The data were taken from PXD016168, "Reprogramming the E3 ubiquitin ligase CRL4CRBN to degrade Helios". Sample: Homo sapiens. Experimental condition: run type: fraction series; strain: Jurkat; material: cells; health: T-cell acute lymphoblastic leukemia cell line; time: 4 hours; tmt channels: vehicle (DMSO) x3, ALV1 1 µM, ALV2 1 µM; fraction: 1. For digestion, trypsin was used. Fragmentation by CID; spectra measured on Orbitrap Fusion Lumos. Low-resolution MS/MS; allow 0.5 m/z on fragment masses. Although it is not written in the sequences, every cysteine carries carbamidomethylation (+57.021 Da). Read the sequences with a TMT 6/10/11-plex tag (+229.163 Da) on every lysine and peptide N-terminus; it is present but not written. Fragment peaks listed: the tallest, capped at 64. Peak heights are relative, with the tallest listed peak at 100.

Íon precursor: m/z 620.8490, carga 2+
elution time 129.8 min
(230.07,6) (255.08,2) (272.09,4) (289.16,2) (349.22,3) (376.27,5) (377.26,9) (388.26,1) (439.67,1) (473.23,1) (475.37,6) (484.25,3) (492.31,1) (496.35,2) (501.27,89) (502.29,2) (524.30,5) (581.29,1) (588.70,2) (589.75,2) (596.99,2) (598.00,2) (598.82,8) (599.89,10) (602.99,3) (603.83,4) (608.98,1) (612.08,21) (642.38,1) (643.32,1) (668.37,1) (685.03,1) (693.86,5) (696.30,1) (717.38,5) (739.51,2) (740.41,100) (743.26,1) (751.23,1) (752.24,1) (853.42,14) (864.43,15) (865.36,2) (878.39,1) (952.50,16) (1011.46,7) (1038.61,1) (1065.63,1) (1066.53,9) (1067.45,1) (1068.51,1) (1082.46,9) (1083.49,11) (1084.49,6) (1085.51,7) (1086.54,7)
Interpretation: FFTDLVNR [very strong]
Mods: only the fixed ones; Monoisotopic mass: 1239.6815 Da; Error: +1.6 ppm; Backbone bonds with an ion: 6 of 7; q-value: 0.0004; Source protein: Zinc finger C3H1 domain-containing protein (ZFC3H1, O60293); Location: 1808-1815; Organism: Homo sapiens; Measured neutral mass: 1239.683 Da
Peak labels: y(2) at 289.16 | y(4) at 501.27 | y(6) at 717.38 | y(7) at 864.43 | b(1) at 377.26 | b(2) at 524.30 | b(4) at 740.41 | b(5) at 853.42 | b(6) at 952.50 | b(7) at 1066.53 | y(2)-NH3 at 272.09 | y(4)-NH3 at 484.25 | a(1) at 349.22 | precursor-H2O++ at 612.08 | y(4) 13C at 502.29 | y(7) 13C at 865.36 | b(7) 13C at 1067.45